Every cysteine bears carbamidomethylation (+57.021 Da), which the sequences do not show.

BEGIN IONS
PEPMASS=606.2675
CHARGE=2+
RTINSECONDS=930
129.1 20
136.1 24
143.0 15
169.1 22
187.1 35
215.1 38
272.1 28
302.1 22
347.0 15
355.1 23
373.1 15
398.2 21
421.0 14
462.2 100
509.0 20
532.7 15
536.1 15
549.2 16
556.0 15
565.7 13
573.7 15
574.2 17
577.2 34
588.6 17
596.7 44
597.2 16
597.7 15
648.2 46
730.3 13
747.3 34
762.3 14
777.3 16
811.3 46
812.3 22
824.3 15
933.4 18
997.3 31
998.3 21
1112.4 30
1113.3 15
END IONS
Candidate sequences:
1. VDGEYADPAM[Oxidation]K - 99%
Modifications: oxidation on M10 | Theoretical neutral mass: 1210.5176 Da | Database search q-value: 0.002 | Neutral mass: 1210.520 Da
Matched peaks: 462.2 [y4], 577.2 [y5], 648.2 [y6], 811.3 [y7], 997.3 [y9], 1112.4 [y10], 215.1 [b2], 272.1 [b3], 129.1 [y1-H2O], 347.0 [y3-H2O], 187.1 [a2], 373.1 [a4], 536.1 [a5], 597.2 [p-H2O²⁺], 136.1 [imm(Y)], 812.3 [y7 M+1], 998.3 [y9 M+1], 1113.3 [y10 M+1]

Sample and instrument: The sample: organism: marine plankton community; material: filtered near-surface seawater particles. Digestion: trypsin. Instrument of acquisition: Orbitrap Fusion. Expect fragment mass errors of up to 0.5 m/z.